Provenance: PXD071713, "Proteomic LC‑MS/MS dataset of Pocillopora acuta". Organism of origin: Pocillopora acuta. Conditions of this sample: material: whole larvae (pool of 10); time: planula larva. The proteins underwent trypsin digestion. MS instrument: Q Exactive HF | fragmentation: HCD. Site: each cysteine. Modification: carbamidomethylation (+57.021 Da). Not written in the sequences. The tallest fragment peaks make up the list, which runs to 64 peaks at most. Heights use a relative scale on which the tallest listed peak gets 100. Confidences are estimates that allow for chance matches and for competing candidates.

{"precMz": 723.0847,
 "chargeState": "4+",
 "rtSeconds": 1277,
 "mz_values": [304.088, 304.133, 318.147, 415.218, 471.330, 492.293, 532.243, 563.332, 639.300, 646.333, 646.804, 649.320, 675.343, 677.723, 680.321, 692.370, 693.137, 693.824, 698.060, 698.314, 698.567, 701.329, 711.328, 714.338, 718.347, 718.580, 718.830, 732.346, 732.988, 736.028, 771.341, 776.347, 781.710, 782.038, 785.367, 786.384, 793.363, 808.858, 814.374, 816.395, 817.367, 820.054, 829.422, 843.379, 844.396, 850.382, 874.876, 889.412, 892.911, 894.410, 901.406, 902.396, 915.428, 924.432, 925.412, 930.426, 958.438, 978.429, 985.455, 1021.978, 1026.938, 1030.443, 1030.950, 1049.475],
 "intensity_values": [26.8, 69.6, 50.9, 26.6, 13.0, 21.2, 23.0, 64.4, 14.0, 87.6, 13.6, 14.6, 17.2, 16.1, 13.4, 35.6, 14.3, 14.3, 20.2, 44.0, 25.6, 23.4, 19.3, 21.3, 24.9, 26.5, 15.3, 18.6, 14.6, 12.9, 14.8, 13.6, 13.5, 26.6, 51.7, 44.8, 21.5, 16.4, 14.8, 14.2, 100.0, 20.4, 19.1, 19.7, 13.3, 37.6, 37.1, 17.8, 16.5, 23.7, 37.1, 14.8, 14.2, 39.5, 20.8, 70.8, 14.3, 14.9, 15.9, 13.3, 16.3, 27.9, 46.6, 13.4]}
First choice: VSDEDHYKKGEHN(deam)LEYDHEAFLGR (prob. 35%) / VSDEDHYKKGEHNLEYDHEAFLGR picked at isotope +1 (prob. 35%)
The 1 Da shift has two readings: isotope or deamidation.
Observed mass: 2888.310 Da
Annotation for the first candidate:
492.293	y4
563.332	y5
692.370	y6
829.422	y7
415.218	y7^2
894.410	y15^2
958.438	y16^2
639.300	y16^3
782.038	y19^3
698.314	y23^4
1030.950	b17^2
776.347	b19^3
675.343	y6-NH3
718.580	p-H2O^4
718.830	p-NH3^4
698.567	y23^4 iso1